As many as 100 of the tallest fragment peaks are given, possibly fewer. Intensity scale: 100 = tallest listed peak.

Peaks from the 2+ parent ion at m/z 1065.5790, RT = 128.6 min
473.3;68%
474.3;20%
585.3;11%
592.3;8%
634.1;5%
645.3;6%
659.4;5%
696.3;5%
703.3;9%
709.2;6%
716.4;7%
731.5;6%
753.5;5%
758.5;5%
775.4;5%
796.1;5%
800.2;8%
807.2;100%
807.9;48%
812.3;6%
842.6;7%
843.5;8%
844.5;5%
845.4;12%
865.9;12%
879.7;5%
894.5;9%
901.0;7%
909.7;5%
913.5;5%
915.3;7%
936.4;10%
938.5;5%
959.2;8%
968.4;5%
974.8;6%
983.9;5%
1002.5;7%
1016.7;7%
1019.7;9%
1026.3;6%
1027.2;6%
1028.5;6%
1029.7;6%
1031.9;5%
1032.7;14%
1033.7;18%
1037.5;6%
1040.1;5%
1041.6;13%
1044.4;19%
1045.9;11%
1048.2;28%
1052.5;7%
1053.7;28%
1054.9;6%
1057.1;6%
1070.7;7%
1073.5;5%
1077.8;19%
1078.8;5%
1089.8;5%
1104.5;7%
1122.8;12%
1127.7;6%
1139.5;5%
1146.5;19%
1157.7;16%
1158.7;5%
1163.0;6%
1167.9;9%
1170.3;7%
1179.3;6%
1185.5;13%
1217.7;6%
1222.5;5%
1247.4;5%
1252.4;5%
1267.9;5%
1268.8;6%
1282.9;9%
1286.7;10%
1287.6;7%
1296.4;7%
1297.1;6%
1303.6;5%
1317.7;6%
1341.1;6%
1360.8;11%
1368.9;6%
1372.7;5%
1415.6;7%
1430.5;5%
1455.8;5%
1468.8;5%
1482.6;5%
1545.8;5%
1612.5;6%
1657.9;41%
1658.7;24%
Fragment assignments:
* 473.3 = y2
* 1657.9 = b12
* 1658.7 = b12 13C
* 474.3 = y2 13C
* 1157.7 = b8
* 585.3 = b3
* 1286.7 = b9
* 894.5 = y13++
* 842.6 = b5
* 1287.6 = b9 13C
* 716.4 = y4
* 1104.5 = y7
* 1217.7 = y8
* 1158.7 = b8 13C
* 913.5 = b6
* 1545.8 = y11
* 1139.5 = b8-H2O
Suggested sequence: [TMT6plex]-LLEQEALMEQQDPK[TMT6plex]
Est. probability: 99%
Elemental formula: C87[13C]8H158N20[15N]2O30S | Calculated mass: 2129.1444 Da | Matched intensity: 24% | Cleavages seen: 9 of 13 | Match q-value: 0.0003 | Precursor neutral mass: 2129.143 Da | Order not shown by the fragments: L2-E3, Q4-E5, Q11-D12, P13-K14

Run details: Taxon: Homo sapiens. Peptides were generated by digestion with trypsin. Instrument = Orbitrap Fusion; fragmentation = CID. Low-resolution MS/MS; allow 0.5 m/z on fragment masses.